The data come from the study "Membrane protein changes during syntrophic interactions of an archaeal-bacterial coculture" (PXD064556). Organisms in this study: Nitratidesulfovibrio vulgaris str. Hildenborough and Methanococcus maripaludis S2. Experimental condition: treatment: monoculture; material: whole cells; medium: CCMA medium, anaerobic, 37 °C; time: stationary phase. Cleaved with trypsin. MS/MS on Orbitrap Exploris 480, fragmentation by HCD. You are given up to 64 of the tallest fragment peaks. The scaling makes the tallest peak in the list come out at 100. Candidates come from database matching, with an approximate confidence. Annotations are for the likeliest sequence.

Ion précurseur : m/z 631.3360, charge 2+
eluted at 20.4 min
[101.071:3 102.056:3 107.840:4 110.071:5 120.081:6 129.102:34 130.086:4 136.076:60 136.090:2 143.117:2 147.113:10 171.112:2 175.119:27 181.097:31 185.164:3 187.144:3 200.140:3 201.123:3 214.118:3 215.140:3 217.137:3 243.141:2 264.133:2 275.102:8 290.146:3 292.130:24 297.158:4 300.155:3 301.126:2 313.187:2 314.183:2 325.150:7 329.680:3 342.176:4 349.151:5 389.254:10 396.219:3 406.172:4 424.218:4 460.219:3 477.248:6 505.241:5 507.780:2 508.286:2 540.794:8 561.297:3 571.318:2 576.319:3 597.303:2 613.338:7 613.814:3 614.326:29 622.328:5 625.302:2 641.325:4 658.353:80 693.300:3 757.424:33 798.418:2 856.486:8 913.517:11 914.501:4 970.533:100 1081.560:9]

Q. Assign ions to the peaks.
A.
- 101.071: Imm-Q
- 136.076: Imm-Y
- 175.119: y_1
- 187.144: int TL-CO
- 214.118: int GGV
- 215.140: int TL
- 264.133: a_2
- 275.102: b_2-NH3
- 292.130: b_2
- 313.187: int GGVV
- 329.680: y_6++
- 342.176: int QGGV
- 349.151: b_3
- 389.254: y_3
- 406.172: b_4
- 477.248: a_5
- 505.241: b_5
- 540.794: y_11-H2O++
- 561.297: y_5
- 622.328: parent-H2O++
- 641.325: y_6-NH3
- 658.353: y_6
- 757.424: y_7
- 856.486: y_8
- 913.517: y_9
- 970.533: y_10
- 1081.560: y_11-NH3

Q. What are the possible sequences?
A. YQGGVVPGDTLR
How sure: 99%

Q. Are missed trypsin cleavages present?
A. There are none.

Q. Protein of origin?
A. Alanine--tRNA ligase (alaS, P61710, Methanococcus maripaludis), residues 677 to 688.

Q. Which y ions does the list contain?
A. y1, y3, y5, y6, y7, y8, y9 and y10.